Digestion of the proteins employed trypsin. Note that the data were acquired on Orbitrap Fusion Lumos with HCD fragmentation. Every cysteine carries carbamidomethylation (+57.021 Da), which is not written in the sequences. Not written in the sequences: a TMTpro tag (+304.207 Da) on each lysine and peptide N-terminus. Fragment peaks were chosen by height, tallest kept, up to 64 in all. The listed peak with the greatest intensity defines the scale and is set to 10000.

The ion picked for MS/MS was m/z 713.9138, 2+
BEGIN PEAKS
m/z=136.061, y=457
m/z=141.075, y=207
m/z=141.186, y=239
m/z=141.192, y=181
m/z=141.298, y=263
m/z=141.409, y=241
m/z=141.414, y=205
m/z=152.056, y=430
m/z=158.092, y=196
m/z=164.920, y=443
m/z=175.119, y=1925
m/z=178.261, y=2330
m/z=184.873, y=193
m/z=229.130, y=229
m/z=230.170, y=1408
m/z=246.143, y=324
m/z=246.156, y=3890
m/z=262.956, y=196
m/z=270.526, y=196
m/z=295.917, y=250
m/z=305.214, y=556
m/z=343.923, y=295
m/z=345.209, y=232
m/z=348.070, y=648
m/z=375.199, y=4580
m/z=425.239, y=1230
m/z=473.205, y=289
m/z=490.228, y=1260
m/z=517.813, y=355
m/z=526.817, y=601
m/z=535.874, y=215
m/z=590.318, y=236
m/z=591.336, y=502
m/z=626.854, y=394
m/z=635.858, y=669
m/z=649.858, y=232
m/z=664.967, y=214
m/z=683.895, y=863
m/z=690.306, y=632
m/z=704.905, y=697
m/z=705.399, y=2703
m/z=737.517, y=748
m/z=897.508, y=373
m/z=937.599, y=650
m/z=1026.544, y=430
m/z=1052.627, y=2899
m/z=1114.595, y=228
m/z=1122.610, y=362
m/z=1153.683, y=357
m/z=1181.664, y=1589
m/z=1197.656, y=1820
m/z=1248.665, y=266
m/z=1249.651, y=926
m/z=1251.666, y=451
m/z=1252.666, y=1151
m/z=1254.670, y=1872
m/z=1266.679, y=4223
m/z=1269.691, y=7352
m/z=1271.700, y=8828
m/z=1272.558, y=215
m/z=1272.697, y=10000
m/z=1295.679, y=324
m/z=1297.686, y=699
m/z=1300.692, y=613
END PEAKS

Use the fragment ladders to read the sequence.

A neutral mass of 1425.813 Da follows from the precursor at m/z 713.9138 with charge 2+.

y ions, from the C-terminus, starting at water plus a proton (19.018):
y1 175.119: +156.101 = R
y2 246.156: +71.037 = A
y3 375.199: +129.043 = E
y4 490.228: +115.029 = D
y6 690.306: +200.078 = a mass that would fit A + E
MH+ minus the last y ion: 736.51 = K(+304.21) with the terminal +304.21

b ladder (N-terminus first), start = proton (1.007):
b1 737.517: +736.510 = K(+304.21) with the terminal +304.21
b3 937.599: +200.082 = a mass that would fit A + E
b4 1052.627: +115.028 = D
b5 1181.664: +129.037 = E
Last b -> MH+ - H2O (whole peptide): 227.15 = a mass that would fit A + R, or L/I + N, or Q + V

Putting the steps together: K<200.082>DEAR. This is not a full sequence.

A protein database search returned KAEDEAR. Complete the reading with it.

AE accounts for the 200.082 gap (calc. 200.080).
The whole peptide comes to 1425.807 Da, against 1425.813 measured.

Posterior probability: 0.98
Fragment ions: 158.092 (y1-NH3), 175.119 (y1), 229.130 (y2-NH3), 246.156 (y2), 305.214 (intact tag), 375.199 (y3), 473.205 (y4-NH3), 490.228 (y4), 517.813 (b4-H2O(2+)), 526.817 (b4(2+)), 591.336 (b5(2+)), 626.854 (b6(2+)), 690.306 (y6), 704.905 (precursor-H2O(2+)), 705.399 (precursor-NH3(2+)), 737.517 (b1), 937.599 (b3), 1052.627 (b4), 1181.664 (b5)